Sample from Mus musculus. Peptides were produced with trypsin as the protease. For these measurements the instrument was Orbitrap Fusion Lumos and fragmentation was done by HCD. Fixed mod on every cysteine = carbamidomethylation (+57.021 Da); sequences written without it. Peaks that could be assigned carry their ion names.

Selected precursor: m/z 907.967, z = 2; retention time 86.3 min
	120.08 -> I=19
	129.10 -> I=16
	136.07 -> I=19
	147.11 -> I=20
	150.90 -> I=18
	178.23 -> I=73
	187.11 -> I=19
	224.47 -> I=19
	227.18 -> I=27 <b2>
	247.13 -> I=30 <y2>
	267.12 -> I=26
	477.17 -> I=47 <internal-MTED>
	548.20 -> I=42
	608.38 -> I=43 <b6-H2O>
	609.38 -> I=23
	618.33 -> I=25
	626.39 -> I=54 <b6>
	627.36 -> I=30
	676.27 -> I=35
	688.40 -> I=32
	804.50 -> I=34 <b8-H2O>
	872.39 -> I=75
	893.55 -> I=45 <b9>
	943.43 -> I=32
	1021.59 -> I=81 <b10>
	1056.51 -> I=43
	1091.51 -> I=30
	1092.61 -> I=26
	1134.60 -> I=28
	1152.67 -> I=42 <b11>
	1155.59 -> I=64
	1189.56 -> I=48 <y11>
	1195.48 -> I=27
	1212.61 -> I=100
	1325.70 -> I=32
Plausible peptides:
* ILLQGTPVAQMTEDAID, 90%
Share of listed intensity explained: 34% | Backbone bonds with an ion: 6 of 16 | Protein match: Complement C3 (C3, Q2UVX4) | Position in protein: 979-995 | Observed mass: 1813.919 Da | Specificity: one end was not made by the enzyme